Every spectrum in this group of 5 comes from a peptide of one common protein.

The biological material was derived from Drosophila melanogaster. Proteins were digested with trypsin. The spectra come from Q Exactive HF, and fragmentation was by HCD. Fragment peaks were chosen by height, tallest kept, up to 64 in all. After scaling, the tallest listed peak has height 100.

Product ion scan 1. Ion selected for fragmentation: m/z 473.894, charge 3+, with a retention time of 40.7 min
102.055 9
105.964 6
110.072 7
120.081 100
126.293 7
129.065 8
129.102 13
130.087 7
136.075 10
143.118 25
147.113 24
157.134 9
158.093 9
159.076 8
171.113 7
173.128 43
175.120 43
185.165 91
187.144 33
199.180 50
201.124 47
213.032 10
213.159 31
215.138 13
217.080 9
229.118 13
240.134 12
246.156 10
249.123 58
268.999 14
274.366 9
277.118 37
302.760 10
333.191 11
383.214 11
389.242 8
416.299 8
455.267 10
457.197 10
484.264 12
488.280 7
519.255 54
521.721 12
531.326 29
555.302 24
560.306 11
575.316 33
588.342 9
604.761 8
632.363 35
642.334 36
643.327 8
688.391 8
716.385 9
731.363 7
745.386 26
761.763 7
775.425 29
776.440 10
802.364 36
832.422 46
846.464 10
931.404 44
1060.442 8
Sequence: LVFEEC[Carbamidomethyl]SATHAR [99%]
What each peak is: 175.12 -> y_1, 246.16 -> y_2, 383.21 -> y_3, 484.26 -> y_4, 555.30 -> y_5, 642.33 -> y_6, 802.36 -> y_7, 931.40 -> y_8, 1060.44 -> y_9, 213.16 -> b_2, 158.09 -> y_1-NH3, 457.20 -> y_8-H2O^2, 521.72 -> y_9-H2O^2, 185.17 -> a_2, 102.06 -> immonium E, 110.07 -> immonium H, 120.08 -> immonium F

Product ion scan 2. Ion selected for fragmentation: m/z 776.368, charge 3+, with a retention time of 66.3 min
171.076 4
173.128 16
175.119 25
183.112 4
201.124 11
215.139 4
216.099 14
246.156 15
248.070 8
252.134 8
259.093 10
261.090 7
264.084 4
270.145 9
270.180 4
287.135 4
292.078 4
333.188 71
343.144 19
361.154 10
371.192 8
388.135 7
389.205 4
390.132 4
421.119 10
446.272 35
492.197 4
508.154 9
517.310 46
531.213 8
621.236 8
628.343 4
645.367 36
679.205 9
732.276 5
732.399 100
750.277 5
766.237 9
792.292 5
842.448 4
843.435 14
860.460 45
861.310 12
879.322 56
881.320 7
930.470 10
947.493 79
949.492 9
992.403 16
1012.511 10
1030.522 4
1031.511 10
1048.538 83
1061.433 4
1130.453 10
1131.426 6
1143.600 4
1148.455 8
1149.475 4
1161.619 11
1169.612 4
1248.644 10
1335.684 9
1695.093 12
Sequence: LSC[Carbamidomethyl]MEEEISSLTSQSQAISAR [99%]
What each peak is: 175.12 -> y_1, 246.16 -> y_2, 333.19 -> y_3, 446.27 -> y_4, 517.31 -> y_5, 645.37 -> y_6, 732.40 -> y_7, 860.46 -> y_8, 947.49 -> y_9, 1048.54 -> y_10, 1161.62 -> y_11, 1248.64 -> y_12, 1335.68 -> y_13, 201.12 -> b_2, 361.15 -> b_3, 492.20 -> b_4, 621.24 -> b_5, 750.28 -> b_6, 879.32 -> b_7, 992.40 -> b_8, 628.34 -> y_6-NH3, 842.45 -> y_8-H2O, 843.44 -> y_8-NH3, 930.47 -> y_9-NH3, 1030.52 -> y_10-H2O, 1031.51 -> y_10-NH3, 183.11 -> b_2-H2O, 343.14 -> b_3-H2O, 732.28 -> b_6-H2O, 861.31 -> b_7-H2O, 1061.43 -> b_9-H2O, 1148.46 -> b_10-H2O, 173.13 -> a_2, 215.14 -> int. LT, 216.10 -> int. SQ, 248.07 -> int. SC[Carbamidomethyl], 259.09 -> int. EE, 261.09 -> int. ME, 264.08 -> int. C[Carbamidomethyl]M-CO, 287.14 -> int. SQA, 292.08 -> int. C[Carbamidomethyl]M, 388.14 -> int. EEE, 389.21 -> int. SSLT, 390.13 -> int. MEE, 421.12 -> int. C[Carbamidomethyl]ME, 508.15 -> int. SC[Carbamidomethyl]ME

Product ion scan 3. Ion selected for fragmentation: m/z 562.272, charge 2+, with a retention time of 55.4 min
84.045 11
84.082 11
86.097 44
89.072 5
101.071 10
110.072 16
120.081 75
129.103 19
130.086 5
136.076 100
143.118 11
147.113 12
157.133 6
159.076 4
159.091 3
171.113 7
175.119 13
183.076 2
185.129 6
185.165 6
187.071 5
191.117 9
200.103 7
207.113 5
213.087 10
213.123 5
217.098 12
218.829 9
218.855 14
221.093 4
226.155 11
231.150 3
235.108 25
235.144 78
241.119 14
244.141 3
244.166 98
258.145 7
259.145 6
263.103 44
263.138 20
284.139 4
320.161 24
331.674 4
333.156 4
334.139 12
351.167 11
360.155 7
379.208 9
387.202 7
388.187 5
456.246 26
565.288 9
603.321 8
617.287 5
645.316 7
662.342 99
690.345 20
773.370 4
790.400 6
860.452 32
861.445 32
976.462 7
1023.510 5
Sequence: FDAQPWGFR [99%]
What each peak is: 175.12 -> y_1, 379.21 -> y_3, 565.29 -> y_4, 662.34 -> y_5, 331.67 -> y_5^2, 790.40 -> y_6, 861.45 -> y_7, 976.46 -> y_8, 263.10 -> b_2, 334.14 -> b_3, 645.32 -> y_5-NH3, 773.37 -> y_6-NH3, 235.11 -> a_2, 84.05 -> immonium Q-NH3, 101.07 -> immonium Q, 120.08 -> immonium F, 159.09 -> immonium W
Probable second peptide in the scan: VYGISFPDPK [z=2] - 147.11 -> y_1, 244.17 -> y_2, 263.14 -> b_2, 320.16 -> b_3, 456.25 -> y_4, 690.35 -> y_6, 860.45 -> y_8, 1023.51 -> y_9

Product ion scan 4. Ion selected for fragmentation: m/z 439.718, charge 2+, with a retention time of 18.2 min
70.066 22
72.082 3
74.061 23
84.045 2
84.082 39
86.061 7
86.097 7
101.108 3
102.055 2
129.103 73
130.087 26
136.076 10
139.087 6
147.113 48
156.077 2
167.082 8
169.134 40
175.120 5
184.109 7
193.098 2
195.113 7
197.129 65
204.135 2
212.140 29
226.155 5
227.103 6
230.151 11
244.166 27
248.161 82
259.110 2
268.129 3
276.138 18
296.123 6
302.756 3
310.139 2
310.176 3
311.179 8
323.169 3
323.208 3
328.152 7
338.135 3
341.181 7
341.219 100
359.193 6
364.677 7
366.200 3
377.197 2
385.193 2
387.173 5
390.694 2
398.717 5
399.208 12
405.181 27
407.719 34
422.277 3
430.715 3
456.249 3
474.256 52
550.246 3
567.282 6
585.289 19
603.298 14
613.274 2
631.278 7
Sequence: M[Oxidation]KEPETK [99%]
What each peak is: 147.11 -> y_1, 248.16 -> y_2, 474.26 -> y_4, 603.30 -> y_5, 366.20 -> y_6^2, 276.14 -> b_2, 405.18 -> b_3, 631.28 -> b_5, 129.10 -> y_1-H2O, 130.09 -> y_1-NH3, 230.15 -> y_2-H2O, 359.19 -> y_3-H2O, 456.25 -> y_4-H2O, 585.29 -> y_5-H2O, 212.14 -> b_2-CH4SO, 259.11 -> b_2-NH3, 341.18 -> b_3-CH4SO, 387.17 -> b_3-H2O, 567.28 -> b_5-CH4SO, 407.72 -> precursor-CH4SO^2, 430.72 -> precursor-H2O^2, 310.14 -> int. PET-H2O, 328.15 -> int. PET, 70.07 -> immonium P, 74.06 -> immonium T, 84.05 -> immonium E-H2O, 84.08 -> immonium K-NH3, 101.11 -> immonium K, 102.06 -> immonium E

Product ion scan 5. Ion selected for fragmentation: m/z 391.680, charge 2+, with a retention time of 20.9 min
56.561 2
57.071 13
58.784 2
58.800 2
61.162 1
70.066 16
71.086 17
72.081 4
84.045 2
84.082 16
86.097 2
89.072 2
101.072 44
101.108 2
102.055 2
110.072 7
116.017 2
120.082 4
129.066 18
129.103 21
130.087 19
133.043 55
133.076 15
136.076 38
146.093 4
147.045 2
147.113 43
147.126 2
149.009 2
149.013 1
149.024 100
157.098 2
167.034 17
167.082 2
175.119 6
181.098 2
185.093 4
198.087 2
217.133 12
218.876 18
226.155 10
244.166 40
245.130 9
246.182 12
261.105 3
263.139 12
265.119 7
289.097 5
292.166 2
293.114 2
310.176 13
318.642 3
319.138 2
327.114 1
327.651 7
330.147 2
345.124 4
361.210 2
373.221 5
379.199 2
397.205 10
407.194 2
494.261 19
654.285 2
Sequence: GAC[Carbamidomethyl]PSYK [99%]
What each peak is: 147.11 -> y_1, 310.18 -> y_2, 397.21 -> y_3, 494.26 -> y_4, 654.29 -> y_5, 327.65 -> y_5^2, 129.07 -> b_2, 289.10 -> b_3, 129.10 -> y_1-H2O, 130.09 -> y_1-NH3, 292.17 -> y_2-H2O, 379.20 -> y_3-H2O, 318.64 -> y_5-H2O^2, 319.14 -> y_5-NH3^2, 101.07 -> a_2, 261.11 -> a_3, 327.11 -> int. C[Carbamidomethyl]PS-H2O, 345.12 -> int. C[Carbamidomethyl]PS, 70.07 -> immonium P, 84.08 -> immonium K-NH3, 101.11 -> immonium K, 133.04 -> immonium C(cam), 136.08 -> immonium Y

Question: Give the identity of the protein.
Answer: PDZ and LIM domain protein Zasp (Zasp52, A1ZA47).